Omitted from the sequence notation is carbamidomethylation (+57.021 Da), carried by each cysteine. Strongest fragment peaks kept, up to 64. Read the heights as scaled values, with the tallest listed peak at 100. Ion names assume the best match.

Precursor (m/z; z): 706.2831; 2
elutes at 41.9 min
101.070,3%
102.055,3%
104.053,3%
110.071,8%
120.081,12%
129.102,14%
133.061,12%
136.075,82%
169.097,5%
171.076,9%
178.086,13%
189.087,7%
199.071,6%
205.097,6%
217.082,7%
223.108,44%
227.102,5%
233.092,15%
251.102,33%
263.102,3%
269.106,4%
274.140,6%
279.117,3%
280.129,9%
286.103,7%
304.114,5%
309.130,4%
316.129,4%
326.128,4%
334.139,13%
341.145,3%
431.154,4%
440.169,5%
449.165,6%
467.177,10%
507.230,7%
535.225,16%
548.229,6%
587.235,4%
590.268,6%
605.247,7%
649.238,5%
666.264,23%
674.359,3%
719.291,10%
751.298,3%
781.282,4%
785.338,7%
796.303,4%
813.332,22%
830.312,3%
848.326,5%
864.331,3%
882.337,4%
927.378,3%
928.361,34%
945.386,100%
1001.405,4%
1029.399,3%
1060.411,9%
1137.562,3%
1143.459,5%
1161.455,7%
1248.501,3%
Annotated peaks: 133.061 y1, 280.129 y2, 548.229 y4, 605.247 y5, 719.291 y6, 848.326 y7, 945.386 y8, 1060.411 y9, 1161.455 y10, 1248.501 y11, 251.102 b2, 467.177 b4, 864.331 b8, 1001.405 b9, 263.102 y2-17, 830.312 y7-18, 927.378 y8-18, 928.361 y8-17, 1143.459 y10-18, 233.092 b2-18, 334.139 b3-18, 449.165 b4-18, 223.108 a2, 171.076 internal ST-18, 189.087 internal ST, 199.071 internal TD-18, 217.082 internal TD, 227.102 internal PE, 269.106 internal HM, 279.117 internal MF, 286.103 internal STD-18, 304.114 internal STD, 309.130 internal NGH, 326.128 internal GHM, 341.145 internal PEN, 440.169 internal NGHM, 535.225 internal PENGH, 666.264 internal PENGHM, 102.055 immonium E, 104.053 immonium M, 110.071 immonium H, 120.081 immonium F, 136.075 immonium Y
Possible peptides: {"YSTDPENGHMFN": 0.99}
Calculated mass: 1410.5510 Da
Precursor error: +0.4 ppm
Share of listed intensity explained: 81%
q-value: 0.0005
Source protein: Glutathione S-transferase 3, mitochondrial (Mgst3, Q9CPU4)
Protein positions: 44-55
Taxon: Mus musculus
Neutral mass: 1410.552 Da
Order not shown by the fragments: none

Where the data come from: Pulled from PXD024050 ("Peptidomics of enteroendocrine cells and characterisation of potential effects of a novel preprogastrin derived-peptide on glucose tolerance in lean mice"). The sample was prepared from Mus musculus. The analysis was done without digesting the sample with a protease. Analysis was carried out on Q Exactive.